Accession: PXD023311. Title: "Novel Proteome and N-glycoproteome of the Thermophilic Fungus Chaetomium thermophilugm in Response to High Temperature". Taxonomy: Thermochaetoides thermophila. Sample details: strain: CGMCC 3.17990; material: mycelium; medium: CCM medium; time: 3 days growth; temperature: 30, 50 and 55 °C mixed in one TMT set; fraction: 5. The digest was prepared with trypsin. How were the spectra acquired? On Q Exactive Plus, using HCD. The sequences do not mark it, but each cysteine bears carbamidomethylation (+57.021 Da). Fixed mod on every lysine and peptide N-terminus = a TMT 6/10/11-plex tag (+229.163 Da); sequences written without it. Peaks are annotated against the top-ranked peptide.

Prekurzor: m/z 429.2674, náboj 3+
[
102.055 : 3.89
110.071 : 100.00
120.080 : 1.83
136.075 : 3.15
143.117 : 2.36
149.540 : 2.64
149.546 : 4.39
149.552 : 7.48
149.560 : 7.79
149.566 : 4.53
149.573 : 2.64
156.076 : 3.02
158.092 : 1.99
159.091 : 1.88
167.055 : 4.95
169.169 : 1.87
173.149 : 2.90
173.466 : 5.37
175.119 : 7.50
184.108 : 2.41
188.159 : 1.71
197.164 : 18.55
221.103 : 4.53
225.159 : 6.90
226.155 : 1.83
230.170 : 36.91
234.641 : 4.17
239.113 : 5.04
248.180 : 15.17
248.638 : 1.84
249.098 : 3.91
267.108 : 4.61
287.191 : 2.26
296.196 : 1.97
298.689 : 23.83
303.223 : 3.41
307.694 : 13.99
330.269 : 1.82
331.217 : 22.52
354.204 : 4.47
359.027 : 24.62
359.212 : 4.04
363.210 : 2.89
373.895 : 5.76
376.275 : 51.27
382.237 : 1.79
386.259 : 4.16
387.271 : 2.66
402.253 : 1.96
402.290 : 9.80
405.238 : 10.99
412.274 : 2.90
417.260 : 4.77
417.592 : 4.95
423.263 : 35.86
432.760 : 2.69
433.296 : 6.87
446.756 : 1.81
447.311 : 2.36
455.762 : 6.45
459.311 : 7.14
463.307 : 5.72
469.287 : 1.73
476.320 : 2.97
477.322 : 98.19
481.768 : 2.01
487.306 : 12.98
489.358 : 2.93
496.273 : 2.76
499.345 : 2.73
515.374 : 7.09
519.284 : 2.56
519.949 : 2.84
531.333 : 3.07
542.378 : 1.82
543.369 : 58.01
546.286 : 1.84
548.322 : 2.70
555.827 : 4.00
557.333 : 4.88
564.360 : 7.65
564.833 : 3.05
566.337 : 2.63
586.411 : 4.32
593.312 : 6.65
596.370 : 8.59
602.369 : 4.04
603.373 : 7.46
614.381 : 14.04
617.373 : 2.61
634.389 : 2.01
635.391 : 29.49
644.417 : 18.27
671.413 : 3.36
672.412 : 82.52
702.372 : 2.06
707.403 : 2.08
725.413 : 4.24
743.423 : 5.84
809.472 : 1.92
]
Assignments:
- 376.275: y1
- 477.322: y2
- 614.381: y3
- 307.694: y3²⁺
- 743.423: y4
- 331.217: b1
- 543.369: b3
- 672.412: b4
- 809.472: b5
- 405.238: b5²⁺
- 455.762: b6²⁺
- 459.311: y2-H2O
- 596.370: y3-H2O
- 298.689: y3-H2O²⁺
- 725.413: y4-H2O
- 363.210: y4-H2O²⁺
- 469.287: y6-H2O²⁺
- 412.274: b2-H2O
- 446.756: b6-H2O²⁺
- 303.223: a1
- 402.290: a2
- 515.374: a3
- 644.417: a4
- 423.263: prec-H2O³⁺
- 221.103: internal HT-H2O
- 239.113: internal HT
- 249.098: internal EH-H2O
- 267.108: internal EH
- 102.055: imm. E
- 110.071: imm. H
- 230.170: intact tag
Match: TVLEHTK
Est. probability: 95%
Mods: only the fixed ones
Formula: C52[13C]8H102N12[15N]2O16
Theoretical neutral mass: 1284.7807 Da
Mass error: -0.3 ppm
Matched intensity: 66%
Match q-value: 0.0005
Protein: U3 snoRNP protein (CTHT_0020090, G0S387)
Position in protein: 400-406
Organism: Chaetomium thermophilum
Precursor neutral mass: 1284.780 Da
Residues the ladder does not order: V2-L3